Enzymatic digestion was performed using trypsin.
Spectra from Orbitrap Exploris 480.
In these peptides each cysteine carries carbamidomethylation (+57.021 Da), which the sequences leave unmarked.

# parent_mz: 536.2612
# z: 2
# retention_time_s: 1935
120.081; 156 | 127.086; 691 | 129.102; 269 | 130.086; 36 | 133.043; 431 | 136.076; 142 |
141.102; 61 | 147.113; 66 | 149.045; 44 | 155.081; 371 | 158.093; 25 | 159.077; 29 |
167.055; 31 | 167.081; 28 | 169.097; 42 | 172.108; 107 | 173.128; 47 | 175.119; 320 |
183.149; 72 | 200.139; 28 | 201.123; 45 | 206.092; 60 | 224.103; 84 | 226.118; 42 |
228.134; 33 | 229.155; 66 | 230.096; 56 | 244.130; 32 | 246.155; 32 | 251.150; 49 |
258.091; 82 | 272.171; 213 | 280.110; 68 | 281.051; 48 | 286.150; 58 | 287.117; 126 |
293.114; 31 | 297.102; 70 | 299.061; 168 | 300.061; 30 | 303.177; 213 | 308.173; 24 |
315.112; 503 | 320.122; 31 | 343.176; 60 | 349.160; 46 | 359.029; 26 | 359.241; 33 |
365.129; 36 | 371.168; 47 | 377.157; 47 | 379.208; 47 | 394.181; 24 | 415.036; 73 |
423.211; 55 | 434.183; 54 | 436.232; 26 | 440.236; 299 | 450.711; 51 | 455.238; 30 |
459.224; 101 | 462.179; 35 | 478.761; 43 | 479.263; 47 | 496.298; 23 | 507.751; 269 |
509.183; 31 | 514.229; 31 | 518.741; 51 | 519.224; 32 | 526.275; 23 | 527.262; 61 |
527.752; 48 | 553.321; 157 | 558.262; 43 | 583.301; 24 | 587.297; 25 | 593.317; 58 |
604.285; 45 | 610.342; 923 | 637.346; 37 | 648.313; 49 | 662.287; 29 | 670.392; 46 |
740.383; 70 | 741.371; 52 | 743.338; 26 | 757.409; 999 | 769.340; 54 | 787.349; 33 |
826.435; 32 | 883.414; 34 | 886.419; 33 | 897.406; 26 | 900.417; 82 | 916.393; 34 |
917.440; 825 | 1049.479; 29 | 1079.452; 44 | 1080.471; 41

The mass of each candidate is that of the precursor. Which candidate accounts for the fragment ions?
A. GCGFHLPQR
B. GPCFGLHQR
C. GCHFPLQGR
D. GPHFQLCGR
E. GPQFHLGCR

Chosen: B (GPCFGLHQR). The b and y ions that match come to 6 for A, 15 for B, 3 for C, 6 for D and 6 for E.

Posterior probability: 0.99
Assignments: y6 757.409, y5 610.342, y7 917.440, a2 127.086, b3 315.112, immonium C(cam) 133.043, b2 155.081, y1 175.119, y3 440.236, y8 2+ 507.751, y2 303.177, y4 553.321, immonium F 120.081, a3 287.117, y7 2+ 459.224, y7-NH3 900.417, int(PC) 258.091, b3-H2O 297.102, y6-NH3 740.383, y2-NH3 286.150, y5-NH3 593.317, int(PC-CO) 230.096, y3-NH3 423.211, a4 434.183, b7 769.340, y7-NH3 2+ 450.711, int(LH) 251.150, prec-NH3 2+ 527.752, y6 2+ 379.208, int(CFG) 365.129, b4 462.179, int(FGLH) 455.238, b8 897.406, int(GLHQ) 436.232, y1-NH3 158.093, int(GLH) 308.173